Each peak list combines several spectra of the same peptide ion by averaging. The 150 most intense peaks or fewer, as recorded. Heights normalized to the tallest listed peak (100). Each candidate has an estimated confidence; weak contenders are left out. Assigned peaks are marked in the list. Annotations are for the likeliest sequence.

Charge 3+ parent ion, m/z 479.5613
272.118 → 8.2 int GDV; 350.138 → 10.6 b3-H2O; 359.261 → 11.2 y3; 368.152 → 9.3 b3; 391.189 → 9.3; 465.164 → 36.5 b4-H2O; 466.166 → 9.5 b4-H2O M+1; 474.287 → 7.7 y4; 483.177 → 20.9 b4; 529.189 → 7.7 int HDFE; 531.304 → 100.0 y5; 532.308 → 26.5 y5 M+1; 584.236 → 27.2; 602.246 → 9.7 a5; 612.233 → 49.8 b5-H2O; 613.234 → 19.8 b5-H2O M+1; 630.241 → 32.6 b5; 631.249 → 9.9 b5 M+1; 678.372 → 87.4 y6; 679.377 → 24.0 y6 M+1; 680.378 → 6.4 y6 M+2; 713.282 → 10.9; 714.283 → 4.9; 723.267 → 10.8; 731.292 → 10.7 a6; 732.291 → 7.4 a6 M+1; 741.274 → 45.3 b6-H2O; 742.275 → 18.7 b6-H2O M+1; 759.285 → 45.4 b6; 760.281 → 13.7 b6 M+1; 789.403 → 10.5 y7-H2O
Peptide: ETHDFEFGDVLK
Estimated confidence: very high
Mods: none
Formula: C65H93N15O22
Calculated mass: 1435.6620 Da
Bond coverage: 7 of 11

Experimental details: Taxonomy: Zea mays. The method of fragmentation was CID.